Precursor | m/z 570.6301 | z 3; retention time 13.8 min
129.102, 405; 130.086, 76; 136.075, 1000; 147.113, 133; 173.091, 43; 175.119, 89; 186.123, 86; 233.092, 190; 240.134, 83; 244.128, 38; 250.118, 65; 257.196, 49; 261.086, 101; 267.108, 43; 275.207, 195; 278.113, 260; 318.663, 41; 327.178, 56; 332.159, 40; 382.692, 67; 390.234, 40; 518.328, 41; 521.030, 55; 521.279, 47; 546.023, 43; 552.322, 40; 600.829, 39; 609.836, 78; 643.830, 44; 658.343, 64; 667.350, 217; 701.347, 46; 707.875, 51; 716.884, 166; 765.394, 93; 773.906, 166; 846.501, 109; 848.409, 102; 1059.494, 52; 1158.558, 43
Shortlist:
* YNVN[+0.9840]DEKAKEKDKK (confidence 0.99)
Mods: deamidation on N4
Chemical formula: C73H120N20O27
Calculated mass: 1708.8632 Da
Precursor error: +3.1 ppm
Matched intensity: 75%
Protein match: Brain acid soluble protein 1 (BASP1, P80723)
Taxon: Homo sapiens
Fragment matches:
129.102, 405 = y1-H2O; 130.086, 76 = y1-NH3; 136.075, 1000 = imm. Y; 147.113, 133 = y1; 173.091, 43 = ?; 175.119, 89 = ?; 186.123, 86 = ?; 233.092, 190 = ?; 240.134, 83 = ?; 244.128, 38 = internal KD; 250.118, 65 = a2; 257.196, 49 = y2-H2O; 261.086, 101 = b2-NH3; 267.108, 43 = ?; 275.207, 195 = y2; 278.113, 260 = b2; 318.663, 41 = ?; 327.178, 56 = ?; 332.159, 40 = ?; 382.692, 67 = ?; 390.234, 40 = y3; 518.328, 41 = y4; 521.030, 55 = ?; 521.279, 47 = ?; 546.023, 43 = ?; 552.322, 40 = y9(2+); 600.829, 39 = y10-H2O(2+); 609.836, 78 = y10(2+); 643.830, 44 = ?; 658.343, 64 = y11-H2O(2+); 667.350, 217 = y11(2+); 701.347, 46 = ?; 707.875, 51 = y12-H2O(2+); 716.884, 166 = y12(2+); 765.394, 93 = y13-NH3(2+); 773.906, 166 = y13(2+); 846.501, 109 = y7; 848.409, 102 = ?; 1059.494, 52 = ?; 1158.558, 43 = ?

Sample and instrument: Sampled organism(s): Homo sapiens. The sample: clinical group: histologically normal; time: adult; material: frontal cortex; extract: basic reversed-phase peptide fractionation; method: basic reversed-phase fractionation, LTQ Orbitrap Elite; fraction: 02. Fragmentation mode: HCD.